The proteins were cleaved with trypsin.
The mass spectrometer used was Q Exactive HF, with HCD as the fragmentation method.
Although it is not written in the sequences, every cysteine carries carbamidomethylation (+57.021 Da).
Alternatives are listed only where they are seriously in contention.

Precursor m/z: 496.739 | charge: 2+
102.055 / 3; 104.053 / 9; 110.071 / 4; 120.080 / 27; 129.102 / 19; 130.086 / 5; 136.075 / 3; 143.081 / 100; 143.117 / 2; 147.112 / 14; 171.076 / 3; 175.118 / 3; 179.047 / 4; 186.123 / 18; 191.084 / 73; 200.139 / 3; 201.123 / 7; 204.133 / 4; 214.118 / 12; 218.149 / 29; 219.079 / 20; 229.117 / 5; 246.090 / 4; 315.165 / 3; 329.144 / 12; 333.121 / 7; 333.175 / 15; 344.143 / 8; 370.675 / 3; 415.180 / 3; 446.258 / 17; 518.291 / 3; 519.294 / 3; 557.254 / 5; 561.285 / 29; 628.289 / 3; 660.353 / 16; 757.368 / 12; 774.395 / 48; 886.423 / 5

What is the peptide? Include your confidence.
SMNVDLDAK - very high

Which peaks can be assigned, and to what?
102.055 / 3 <?>; 104.053 / 9 <imm. M>; 110.071 / 4 <?>; 120.080 / 27 <?>; 129.102 / 19 <y1-H2O>; 130.086 / 5 <y1-NH3>; 136.075 / 3 <?>; 143.081 / 100 <?>; 143.117 / 2 <?>; 147.112 / 14 <y1>; 171.076 / 3 <?>; 175.118 / 3 <?>; 179.047 / 4 <?>; 186.123 / 18 <int. NV-CO>; 191.084 / 73 <a2>; 200.139 / 3 <y2-H2O>; 201.123 / 7 <y2-NH3>; 204.133 / 4 <?>; 214.118 / 12 <int. NV>; 218.149 / 29 <y2>; 219.079 / 20 <b2>; 229.117 / 5 <int. DL>; 246.090 / 4 <int. MN>; 315.165 / 3 <y3-H2O>; 329.144 / 12 <int. NVD>; 333.121 / 7 <b3>; 333.175 / 15 <y3>; 344.143 / 8 <int. DLD>; 370.675 / 3 <?>; 415.180 / 3 <int. DLDA>; 446.258 / 17 <y4>; 518.291 / 3 <?>; 519.294 / 3 <?>; 557.254 / 5 <?>; 561.285 / 29 <y5>; 628.289 / 3 <?>; 660.353 / 16 <y6>; 757.368 / 12 <y7-NH3>; 774.395 / 48 <y7>; 886.423 / 5 <?>

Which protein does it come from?
Endoplasmin-like (LOC116304863, A0A6P8IX34, Actinia tenebrosa), residues 783 to 791.